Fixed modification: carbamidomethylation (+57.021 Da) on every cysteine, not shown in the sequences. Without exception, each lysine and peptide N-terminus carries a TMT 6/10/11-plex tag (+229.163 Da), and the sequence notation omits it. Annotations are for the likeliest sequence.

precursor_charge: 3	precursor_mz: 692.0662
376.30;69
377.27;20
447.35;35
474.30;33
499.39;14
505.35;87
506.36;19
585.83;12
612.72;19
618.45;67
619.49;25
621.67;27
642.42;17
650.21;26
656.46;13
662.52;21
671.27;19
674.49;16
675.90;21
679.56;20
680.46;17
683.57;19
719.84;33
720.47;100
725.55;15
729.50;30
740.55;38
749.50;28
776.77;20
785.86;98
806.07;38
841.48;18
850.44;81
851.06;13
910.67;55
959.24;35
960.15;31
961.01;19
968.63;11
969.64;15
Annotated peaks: 376.30 y1+, 377.27 y1+ isotope, 499.39 b3+, 505.35 y2+, 506.36 y2+ isotope, 618.45 y3+, 619.49 y3+ isotope, 621.67 b10++, 650.21 b11++, 725.55 b5+, 785.86 b14++, 850.44 b15++, 968.63 b7+
ID: VAVILNESGEGSALEK (0.99)
PTMs: only the fixed ones
Chemical formula: C85[13C]8H158N20[15N]2O30
Monoisotopic mass: 2073.1723 Da
Error: +2.1 ppm
Explained intensity: 43%
Bonds covered: 8 of 15
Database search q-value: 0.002
Measured neutral mass: 2073.177 Da

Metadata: The biological source of the sample is Homo sapiens. Sample conditions: run type: fraction series; strain: Jurkat; material: cells; health: T-cell acute lymphoblastic leukemia cell line; time: 4 hours; tmt channels: vehicle (DMSO) x3, ALV1 1 µM, ALV2 1 µM; fraction: 22. Proteolysis was carried out with trypsin. Fragmentation was carried out by CID, with Orbitrap Fusion Lumos as the instrument. Fragment masses are of low resolution, good to about 0.5 m/z.